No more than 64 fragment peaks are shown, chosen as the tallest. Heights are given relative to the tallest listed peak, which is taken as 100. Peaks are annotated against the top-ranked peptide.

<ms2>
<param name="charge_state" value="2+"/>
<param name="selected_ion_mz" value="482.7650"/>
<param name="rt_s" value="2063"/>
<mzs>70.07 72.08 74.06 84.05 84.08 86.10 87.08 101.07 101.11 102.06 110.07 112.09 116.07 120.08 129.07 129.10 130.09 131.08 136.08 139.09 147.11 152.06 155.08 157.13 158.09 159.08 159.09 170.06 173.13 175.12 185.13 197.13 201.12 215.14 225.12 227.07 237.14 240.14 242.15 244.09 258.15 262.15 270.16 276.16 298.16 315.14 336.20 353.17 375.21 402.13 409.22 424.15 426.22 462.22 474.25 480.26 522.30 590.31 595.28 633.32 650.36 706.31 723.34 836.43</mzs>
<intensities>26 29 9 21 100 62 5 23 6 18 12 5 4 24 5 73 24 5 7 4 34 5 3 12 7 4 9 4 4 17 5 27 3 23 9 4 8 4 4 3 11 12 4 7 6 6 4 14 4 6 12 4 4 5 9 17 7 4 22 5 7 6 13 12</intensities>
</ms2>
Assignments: [(147.11, "y1"), (522.30, "y4"), (650.36, "y5"), (836.43, "y6"), (590.31, "b4"), (129.10, "y1-H2O"), (130.09, "y1-NH3"), (258.15, "y2-H2O"), (633.32, "y5-NH3"), (298.16, "b2-NH3"), (426.22, "b3-NH3"), (101.11, "a1"), (474.25, "precursor-NH3++"), (462.22, "WQF internal"), (72.08, "immonium V"), (84.05, "immonium E-H2O"), (84.08, "immonium K-NH3"), (101.07, "immonium Q"), (102.06, "immonium E"), (120.08, "immonium F"), (159.09, "immonium W")]
Candidates:
1. KWQFVEK - almost certain, 99%
PTMs: none
Monoisotopic mass: 963.5178 Da
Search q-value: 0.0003
Observed mass: 963.515 Da
Residues the ladder does not order: V5-E6
Likely interfering peptide: ELQDAFSR, charge 2, m/z 483.24; its peaks: y1 175.12, y2 262.15, y3 409.22, y4 480.26, y5 595.28, y6 723.34

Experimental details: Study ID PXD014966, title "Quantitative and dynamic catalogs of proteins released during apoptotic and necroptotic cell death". The analysed material came from Homo sapiens. Conditions of this sample: treatment: vehicle (DMSO); time: 7 h; method: label-free. Digestion protease: trypsin. Fragmentation used: HCD.